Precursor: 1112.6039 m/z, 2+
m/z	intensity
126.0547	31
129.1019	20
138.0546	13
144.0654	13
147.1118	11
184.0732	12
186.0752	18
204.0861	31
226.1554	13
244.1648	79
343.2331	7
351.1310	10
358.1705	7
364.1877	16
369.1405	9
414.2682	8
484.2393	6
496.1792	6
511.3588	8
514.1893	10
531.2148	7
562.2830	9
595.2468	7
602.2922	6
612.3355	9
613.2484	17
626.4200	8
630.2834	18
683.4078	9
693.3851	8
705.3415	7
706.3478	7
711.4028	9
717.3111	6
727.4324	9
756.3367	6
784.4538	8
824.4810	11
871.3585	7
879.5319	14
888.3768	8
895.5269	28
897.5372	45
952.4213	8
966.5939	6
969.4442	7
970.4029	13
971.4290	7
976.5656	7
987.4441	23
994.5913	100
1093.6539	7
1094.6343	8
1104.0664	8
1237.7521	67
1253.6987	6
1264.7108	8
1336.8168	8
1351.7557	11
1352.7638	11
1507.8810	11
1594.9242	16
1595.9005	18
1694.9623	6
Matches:
#1 GSSGQNVSGNVPGLSEKVLAVPK (prob. 90%)
Formula: C95H162N28O33
Theoretical neutral mass: 2223.1859 Da
Precursor error: +3.3 ppm
Source protein: Uncharacterized protein LOC113472191 isoform X1 (LOC113472191, A0A3Q0JGY9)
Residues: 27-49
Measured neutral mass: 2223.193 Da
Residues whose order the peaks leave open: G1-N6, G9-N10, P12-K17, V18-L19
Identified fragments:
126.0547	31	?
129.1019	20	y1-H2O+
138.0546	13	?
144.0654	13	?
147.1118	11	y1+
184.0732	12	?
186.0752	18	?
204.0861	31	?
226.1554	13	y2-H2O+
244.1648	79	y2+
343.2331	7	y3+
351.1310	10	?
358.1705	7	NVSG internal
364.1877	16	?
369.1405	9	?
414.2682	8	y4+
484.2393	6	PGLSE internal
496.1792	6	?
511.3588	8	?
514.1893	10	b6-NH3+
531.2148	7	b6+
562.2830	9	?
595.2468	7	?
602.2922	6	?
612.3355	9	PGLSEK internal
613.2484	17	b7-NH3+
626.4200	8	y6+
630.2834	18	b7+
683.4078	9	?
693.3851	8	?
705.3415	7	?
706.3478	7	?
711.4028	9	?
717.3111	6	b8+
727.4324	9	?
756.3367	6	?
784.4538	8	?
824.4810	11	?
871.3585	7	b10-NH3+
879.5319	14	?
888.3768	8	b10+
895.5269	28	?
897.5372	45	?
952.4213	8	?
966.5939	6	?
969.4442	7	b11-H2O+
970.4029	13	?
971.4290	7	?
976.5656	7	?
987.4441	23	b11+
994.5913	100	?
1093.6539	7	?
1094.6343	8	?
1104.0664	8	?
1237.7521	67	y12+
1253.6987	6	?
1264.7108	8	?
1336.8168	8	y13+
1351.7557	11	?
1352.7638	11	?
1507.8810	11	y15+
1594.9242	16	y16+
1595.9005	18	?
1694.9623	6	?

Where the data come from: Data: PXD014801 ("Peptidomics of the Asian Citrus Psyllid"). Source species: Diaphorina citri. Digestion protocol: none (no protease). These spectra were measured on Orbitrap Fusion Lumos.